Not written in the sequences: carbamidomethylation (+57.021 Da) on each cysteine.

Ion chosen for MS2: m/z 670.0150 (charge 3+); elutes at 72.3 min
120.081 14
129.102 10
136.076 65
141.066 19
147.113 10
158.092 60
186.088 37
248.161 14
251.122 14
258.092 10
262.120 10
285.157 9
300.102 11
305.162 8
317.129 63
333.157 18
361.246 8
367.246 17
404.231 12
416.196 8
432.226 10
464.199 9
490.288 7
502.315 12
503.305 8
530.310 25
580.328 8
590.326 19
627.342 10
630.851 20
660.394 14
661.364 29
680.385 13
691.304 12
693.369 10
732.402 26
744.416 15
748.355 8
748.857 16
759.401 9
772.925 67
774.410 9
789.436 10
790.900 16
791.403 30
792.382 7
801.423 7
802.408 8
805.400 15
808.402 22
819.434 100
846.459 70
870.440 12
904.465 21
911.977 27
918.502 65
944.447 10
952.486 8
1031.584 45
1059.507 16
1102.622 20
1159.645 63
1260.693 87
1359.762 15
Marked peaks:
147.11 y1
590.33 y5
661.36 y6
732.40 y7
819.43 y8
918.50 y9
1031.58 y10
1102.62 y11
1159.65 y12
580.33 y12^2+
1260.69 y13
630.85 y13^2+
1359.76 y14
680.39 y14^2+
744.42 y16^2+
772.93 y17^2+
846.46 y18^2+
911.98 y19^2+
186.09 b2
317.13 b3
464.20 b4
129.10 y1-H2O
801.42 y8-H2O
802.41 y8-NH3
300.10 b3-NH3
158.09 a2
262.12 FGG internal
285.16 GGAV internal
333.16 FGGA internal
120.08 immonium F
Best candidate: NAMFGGAVTGALVSAASNNKK - confident, 99%
Mods: none
Elemental formula: C85H142N26O28S
Calculated mass: 2007.0208 Da
Share of listed intensity explained: 66%
Cleavages seen: 15 of 20
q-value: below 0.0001
Protein's organism: Pisum sativum
Residues the ladder does not order: N1-A2, G6-A7, S17-K20
Probably mixed in: RPIYYDEGTRPM(+15.99)LYDEGLEITK [z=4] - y2 248.16, y3 361.25, b3 367.25, y4 490.29, b4 530.31, y6 660.39, b5 693.37, y7 789.44, b6 808.40, y8 904.47

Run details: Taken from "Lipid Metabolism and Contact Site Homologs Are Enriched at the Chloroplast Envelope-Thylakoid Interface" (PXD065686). Sampled organism(s): Lathyrus oleraceus. Experimental condition: material: chloroplast membrane fraction; extract: sucrose gradient membrane fraction, in-gel tryptic digest. The protein sample was treated with trypsin for digestion. These spectra were measured on Orbitrap Eclipse.